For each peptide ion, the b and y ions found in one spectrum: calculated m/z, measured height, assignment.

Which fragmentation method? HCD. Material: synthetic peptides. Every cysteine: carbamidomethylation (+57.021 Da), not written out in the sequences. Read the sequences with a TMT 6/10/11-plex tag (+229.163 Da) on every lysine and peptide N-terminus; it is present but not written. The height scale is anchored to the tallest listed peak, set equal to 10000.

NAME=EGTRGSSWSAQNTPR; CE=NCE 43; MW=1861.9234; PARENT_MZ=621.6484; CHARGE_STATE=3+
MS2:
175.119 ; intensité 5864 (y1)
272.172 ; intensité 8799 (y2)
337.195 ; intensité 2932 (b4^2+)
359.213 ; intensité 2932 (b1)
365.706 ; intensité 667 (b5^2+)
373.219 ; intensité 1866 (y3)
409.222 ; intensité 933 (b6^2+)
416.234 ; intensité 1600 (b2)
452.738 ; intensité 1466 (b7^2+)
487.262 ; intensité 3201 (y4)
517.282 ; intensité 2666 (b3)
545.778 ; intensité 2400 (b8^2+)
589.294 ; intensité 8667 (b9^2+)
615.321 ; intensité 3467 (y5)
624.812 ; intensité 6401 (b10^2+)
673.832 ; intensité 400 (y12^2+)
686.358 ; intensité 5469 (y6)
688.841 ; intensité 9199 (b11^2+)
724.355 ; intensité 533 (y13^2+)
745.863 ; intensité 7734 (b12^2+)
752.866 ; intensité 3467 (y14^2+)
773.390 ; intensité 10000 (y7)
796.387 ; intensité 933 (b13^2+)
844.913 ; intensité 2400 (b14^2+)
904.469 ; intensité 400 (b7)
959.469 ; intensité 2534 (y8)
1046.501 ; intensité 1733 (y9)
1133.533 ; intensité 800 (y10)
1190.555 ; intensité 2134 (y11)
1248.617 ; intensité 667 (b10)
END

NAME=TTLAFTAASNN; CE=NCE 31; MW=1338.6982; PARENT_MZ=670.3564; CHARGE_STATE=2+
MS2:
133.061 ; intensité 1875 (y1)
247.104 ; intensité 2812 (y2)
331.218 ; intensité 781 (b1)
334.136 ; intensité 2188 (y3)
405.173 ; intensité 938 (y4)
432.266 ; intensité 781 (b2)
545.350 ; intensité 2656 (b3)
616.387 ; intensité 10000 (b4)
763.455 ; intensité 7656 (b5)
864.503 ; intensité 6562 (b6)
935.540 ; intensité 4688 (b7)
1006.577 ; intensité 4844 (b8)
1093.609 ; intensité 1875 (b9)
END

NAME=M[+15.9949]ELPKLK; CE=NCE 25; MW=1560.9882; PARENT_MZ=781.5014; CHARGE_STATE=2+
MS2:
376.276 ; intensité 8101 (y1)
377.206 ; intensité 2200 (b1)
472.339 ; intensité 2400 (y4^2+)
489.360 ; intensité 1100 (y2)
506.248 ; intensité 3799 (b2)
528.881 ; intensité 2500 (y5^2+)
593.867 ; intensité 2300 (b6^2+)
619.332 ; intensité 7002 (b3)
716.385 ; intensité 800 (b4)
943.670 ; intensité 10000 (y4)
1056.755 ; intensité 4500 (y5)
1073.643 ; intensité 1300 (b5)
1185.797 ; intensité 2000 (y6)
1186.727 ; intensité 2900 (b6)
END

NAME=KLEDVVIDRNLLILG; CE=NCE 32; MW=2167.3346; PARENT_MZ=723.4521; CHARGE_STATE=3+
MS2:
189.123 ; intensité 3436 (y2)
294.218 ; intensité 781 (b1^2+)
302.207 ; intensité 469 (y3)
350.760 ; intensité 625 (b2^2+)
415.281 ; intensité 2031 (b3^2+)
472.794 ; intensité 10000 (b4^2+)
522.329 ; intensité 2344 (b5^2+)
571.863 ; intensité 2656 (b6^2+)
587.428 ; intensité 156 (b1)
628.405 ; intensité 1094 (b7^2+)
685.918 ; intensité 1718 (b8^2+)
763.969 ; intensité 312 (b9^2+)
798.520 ; intensité 1406 (y7)
820.990 ; intensité 312 (b10^2+)
877.532 ; intensité 1562 (b11^2+)
913.547 ; intensité 781 (y8)
934.074 ; intensité 6560 (b12^2+)
944.582 ; intensité 469 (b4)
990.617 ; intensité 5313 (b13^2+)
1026.631 ; intensité 937 (y9)
1043.650 ; intensité 156 (b5)
1125.699 ; intensité 781 (y10)
1224.767 ; intensité 1562 (y11)
1339.794 ; intensité 469 (y12)
1581.921 ; intensité 156 (y14)
END

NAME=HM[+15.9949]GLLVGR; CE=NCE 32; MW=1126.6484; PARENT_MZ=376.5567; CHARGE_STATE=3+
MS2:
166.108 ; intensité 100 (y3^2+)
175.119 ; intensité 2300 (y1)
184.118 ; intensité 1600 (b1^2+)
222.650 ; intensité 300 (y4^2+)
232.140 ; intensité 2800 (y2)
257.636 ; intensité 4600 (b2^2+)
286.147 ; intensité 6899 (b3^2+)
331.209 ; intensité 7402 (y3)
342.689 ; intensité 600 (b4^2+)
444.293 ; intensité 10000 (y4)
514.265 ; intensité 500 (b2)
557.377 ; intensité 1600 (y5)
571.286 ; intensité 2600 (b3)
614.398 ; intensité 2900 (y6)
684.370 ; intensité 700 (b4)
797.454 ; intensité 100 (b5)
END

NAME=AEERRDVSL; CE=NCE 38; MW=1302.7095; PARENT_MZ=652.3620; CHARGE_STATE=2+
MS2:
132.102 ; intensité 400 (y1)
219.134 ; intensité 1600 (y2)
301.207 ; intensité 2400 (b1)
358.200 ; intensité 800 (b4^2+)
373.219 ; intensité 700 (y6^2+)
430.250 ; intensité 6802 (b2)
436.251 ; intensité 6001 (b5^2+)
437.741 ; intensité 1300 (y7^2+)
493.764 ; intensité 10000 (b6^2+)
543.299 ; intensité 3000 (b7^2+)
559.292 ; intensité 7002 (b3)
586.815 ; intensité 5601 (b8^2+)
589.330 ; intensité 2800 (y5)
715.394 ; intensité 2100 (b4)
745.432 ; intensité 3501 (y6)
874.474 ; intensité 1400 (y7)
END

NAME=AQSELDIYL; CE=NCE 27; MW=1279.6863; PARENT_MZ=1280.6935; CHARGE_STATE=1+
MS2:
301.207 ; intensité 600 (b1)
429.266 ; intensité 1200 (b2)
516.298 ; intensité 700 (b3)
645.341 ; intensité 2300 (b4)
758.425 ; intensité 2400 (b5)
873.452 ; intensité 10000 (b6)
980.494 ; intensité 100 (y8)
986.536 ; intensité 7998 (b7)
1149.599 ; intensité 4600 (b8)
END

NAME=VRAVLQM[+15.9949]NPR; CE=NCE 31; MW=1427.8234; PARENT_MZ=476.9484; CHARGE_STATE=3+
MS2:
175.119 ; intensité 7998 (y1)
243.174 ; intensité 3999 (b2^2+)
272.172 ; intensité 5000 (y2)
278.692 ; intensité 2000 (b3^2+)
328.226 ; intensité 2000 (b4^2+)
384.768 ; intensité 2000 (b5^2+)
386.215 ; intensité 3000 (y3)
387.700 ; intensité 1000 (y6^2+)
448.798 ; intensité 7002 (b6^2+)
522.315 ; intensité 3999 (b7^2+)
533.250 ; intensité 3000 (y4)
579.337 ; intensité 10000 (b8^2+)
627.863 ; intensité 1000 (b9^2+)
661.309 ; intensité 3999 (y5)
774.393 ; intensité 2000 (y6)
END

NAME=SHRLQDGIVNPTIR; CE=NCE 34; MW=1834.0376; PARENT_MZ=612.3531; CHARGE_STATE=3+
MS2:
175.119 ; intensité 5098 (y1)
243.655 ; intensité 200 (y4^2+)
288.203 ; intensité 500 (y2)
305.685 ; intensité 1000 (b3^2+)
317.202 ; intensité 400 (b1)
362.227 ; intensité 600 (b4^2+)
389.251 ; intensité 100 (y3)
426.256 ; intensité 900 (b5^2+)
435.264 ; intensité 1000 (y8^2+)
454.261 ; intensité 500 (b2)
483.770 ; intensité 10000 (b6^2+)
486.303 ; intensité 1801 (y4)
512.280 ; intensité 1200 (b7^2+)
568.822 ; intensité 2100 (b8^2+)
600.346 ; intensité 1801 (y5)
613.349 ; intensité 600 (y11^2+)
618.357 ; intensité 2700 (b9^2+)
675.378 ; intensité 5898 (b10^2+)
691.399 ; intensité 200 (y12^2+)
699.415 ; intensité 1801 (y6)
723.904 ; intensité 200 (b11^2+)
759.929 ; intensité 300 (y13^2+)
774.428 ; intensité 1100 (b12^2+)
812.499 ; intensité 200 (y7)
830.970 ; intensité 600 (b13^2+)
869.520 ; intensité 3601 (y8)
966.532 ; intensité 200 (b6)
984.547 ; intensité 600 (y9)
1112.606 ; intensité 300 (y10)
1225.690 ; intensité 200 (y11)
END